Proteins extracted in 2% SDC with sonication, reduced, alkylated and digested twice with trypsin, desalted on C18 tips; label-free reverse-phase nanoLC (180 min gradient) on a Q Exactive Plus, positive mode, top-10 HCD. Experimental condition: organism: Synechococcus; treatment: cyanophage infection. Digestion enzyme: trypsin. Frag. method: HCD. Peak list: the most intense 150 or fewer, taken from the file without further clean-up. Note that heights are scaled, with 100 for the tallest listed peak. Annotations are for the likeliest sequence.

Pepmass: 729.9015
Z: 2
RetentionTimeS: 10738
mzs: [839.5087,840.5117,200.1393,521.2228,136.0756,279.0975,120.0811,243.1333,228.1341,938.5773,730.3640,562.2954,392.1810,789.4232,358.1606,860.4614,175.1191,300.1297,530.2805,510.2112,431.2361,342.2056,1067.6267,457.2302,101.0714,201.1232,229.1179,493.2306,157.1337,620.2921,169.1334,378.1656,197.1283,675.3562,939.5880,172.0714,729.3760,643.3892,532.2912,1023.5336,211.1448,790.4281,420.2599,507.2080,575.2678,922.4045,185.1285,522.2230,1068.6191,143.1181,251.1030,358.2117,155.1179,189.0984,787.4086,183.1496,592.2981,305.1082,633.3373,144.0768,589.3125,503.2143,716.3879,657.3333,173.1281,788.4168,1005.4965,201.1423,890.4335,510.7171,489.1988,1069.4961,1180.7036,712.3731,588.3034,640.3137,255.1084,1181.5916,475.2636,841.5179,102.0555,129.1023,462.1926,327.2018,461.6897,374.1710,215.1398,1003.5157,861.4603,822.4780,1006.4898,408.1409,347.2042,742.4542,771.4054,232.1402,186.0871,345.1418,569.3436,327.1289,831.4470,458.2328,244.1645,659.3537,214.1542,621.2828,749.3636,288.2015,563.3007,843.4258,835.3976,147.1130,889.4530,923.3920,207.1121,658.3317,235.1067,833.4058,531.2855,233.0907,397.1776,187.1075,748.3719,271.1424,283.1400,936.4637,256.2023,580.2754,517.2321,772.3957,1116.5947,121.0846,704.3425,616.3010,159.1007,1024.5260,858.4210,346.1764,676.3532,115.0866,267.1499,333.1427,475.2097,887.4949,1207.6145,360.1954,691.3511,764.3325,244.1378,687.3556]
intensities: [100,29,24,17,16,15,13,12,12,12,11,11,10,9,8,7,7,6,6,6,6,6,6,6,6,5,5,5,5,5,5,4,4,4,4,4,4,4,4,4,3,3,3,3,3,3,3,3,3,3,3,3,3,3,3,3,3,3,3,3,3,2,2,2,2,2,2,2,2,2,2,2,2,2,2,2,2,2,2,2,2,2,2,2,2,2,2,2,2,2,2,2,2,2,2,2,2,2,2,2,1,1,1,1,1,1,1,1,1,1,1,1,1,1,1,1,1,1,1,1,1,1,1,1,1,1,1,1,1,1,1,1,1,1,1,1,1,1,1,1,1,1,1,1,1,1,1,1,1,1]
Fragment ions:
- y1, 175.1191
- y2, 232.1402
- y3, 360.1954
- y4, 431.2361
- y6, 643.3892
- y7, 742.4542
- y8, 839.5087
- y8++, 420.2599
- y9, 938.5773
- y10, 1067.6267
- y11, 1180.7036
- b2, 279.0975
- b3, 392.1810
- b4, 521.2228
- b5, 620.2921
- y8-NH3, 822.4780
- b3-H2O, 374.1710
- b4-H2O, 503.2143
- a2, 251.1030
- a4, 493.2306
- a5, 592.2981
- VP-CO internal, 169.1334
- QG internal, 186.0871
- VP internal, 197.1283
- DL-CO internal, 201.1232
- LE-CO internal, 215.1398
- DL internal, 229.1179
- LE internal, 243.1333
- DLE internal, 358.1606
- DLEV internal, 457.2302
- imm Q, 101.0714
- imm E, 102.0555
- imm Y, 136.0756
- LE internal M+1, 244.1378
- DLEV internal M+1, 458.2328
- b4 M+1, 522.2230
- y8 M+1, 840.5117
- y8 M+2, 841.5179
- y9 M+1, 939.5880
Top candidate: YDLEVPVLVAQGR (confident)
PTMs: none
Formula: C66H107N17O20
Error: +0.4 ppm
Bond coverage: 10 of 12